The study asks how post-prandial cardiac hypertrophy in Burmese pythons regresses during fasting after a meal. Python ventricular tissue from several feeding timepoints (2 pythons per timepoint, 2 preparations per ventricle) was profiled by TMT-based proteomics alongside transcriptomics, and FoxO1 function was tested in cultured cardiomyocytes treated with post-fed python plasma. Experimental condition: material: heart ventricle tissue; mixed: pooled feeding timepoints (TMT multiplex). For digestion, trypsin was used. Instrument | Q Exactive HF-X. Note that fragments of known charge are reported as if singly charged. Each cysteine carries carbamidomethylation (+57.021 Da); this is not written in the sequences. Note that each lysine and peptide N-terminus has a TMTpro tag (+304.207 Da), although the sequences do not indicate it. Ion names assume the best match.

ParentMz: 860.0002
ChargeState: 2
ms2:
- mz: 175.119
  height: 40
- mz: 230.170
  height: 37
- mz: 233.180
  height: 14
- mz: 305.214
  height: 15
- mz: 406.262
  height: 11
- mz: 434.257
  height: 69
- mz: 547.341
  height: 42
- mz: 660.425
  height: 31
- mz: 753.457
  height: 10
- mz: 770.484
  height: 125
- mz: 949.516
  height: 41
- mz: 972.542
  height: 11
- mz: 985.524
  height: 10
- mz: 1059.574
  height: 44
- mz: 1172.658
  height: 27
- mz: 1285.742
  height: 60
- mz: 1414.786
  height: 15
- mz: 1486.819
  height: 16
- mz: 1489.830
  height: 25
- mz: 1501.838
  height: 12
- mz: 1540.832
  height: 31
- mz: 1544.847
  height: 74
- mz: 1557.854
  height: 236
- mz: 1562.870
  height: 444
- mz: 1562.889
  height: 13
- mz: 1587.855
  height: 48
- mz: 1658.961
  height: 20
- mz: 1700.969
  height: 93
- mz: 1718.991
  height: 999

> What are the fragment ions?
175.119 [y1 +R], 770.484 [y3 +KY], 972.542 [y5 +SD], 1059.574 [y6 +S], 1172.658 [y7 +I], 1285.742 [y8 +L], 434.257 [b1 +E], 547.341 [b2 +L], 660.425 [b3 +I], 949.516 [b6 +SSD], 753.457 [y3-NH3], 406.262 [a1], 1718.991 [p], 305.214 [intact tag]

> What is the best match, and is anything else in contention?
ELISSDKYR
Estimated probability: 99%

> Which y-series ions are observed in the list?
y1, y3, y5, y6, y7 and y8.